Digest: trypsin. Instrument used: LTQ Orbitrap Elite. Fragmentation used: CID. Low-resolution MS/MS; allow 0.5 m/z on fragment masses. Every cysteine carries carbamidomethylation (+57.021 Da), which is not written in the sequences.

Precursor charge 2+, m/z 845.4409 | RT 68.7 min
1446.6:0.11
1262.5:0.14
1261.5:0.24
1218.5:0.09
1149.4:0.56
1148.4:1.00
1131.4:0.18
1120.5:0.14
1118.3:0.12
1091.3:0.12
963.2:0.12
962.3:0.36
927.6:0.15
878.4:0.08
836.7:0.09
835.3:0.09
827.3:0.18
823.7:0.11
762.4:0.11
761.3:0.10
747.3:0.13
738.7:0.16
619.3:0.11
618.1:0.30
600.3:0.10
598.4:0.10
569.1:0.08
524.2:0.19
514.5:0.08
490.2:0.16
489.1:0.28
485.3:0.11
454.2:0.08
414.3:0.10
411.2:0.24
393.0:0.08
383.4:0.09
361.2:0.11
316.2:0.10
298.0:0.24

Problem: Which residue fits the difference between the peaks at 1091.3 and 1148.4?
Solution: The spacing comes out at 57.1. That corresponds to glycine (G), residue mass 57.0.

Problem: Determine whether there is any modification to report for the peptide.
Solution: No, none.

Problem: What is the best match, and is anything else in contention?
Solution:
  TLTLLGENTEEGREK [99%]

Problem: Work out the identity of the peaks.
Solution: y4+ at 489.1, y5+ +E at 618.1, y6+ +E at 747.3, y8+ +NT at 962.3, y9+ +E at 1091.3, y10+ +G at 1148.4, y11+ +L at 1261.5, b3+ +TLT at 316.2, y10-NH3+ at 1131.4, b3-H2O+ at 298.0, b4-H2O+ at 411.2, b5-H2O+ at 524.2, y5+ iso1 at 619.3, y8+ iso1 at 963.2, y10+ iso1 at 1149.4, y11+ iso1 at 1262.5

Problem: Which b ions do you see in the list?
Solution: b3.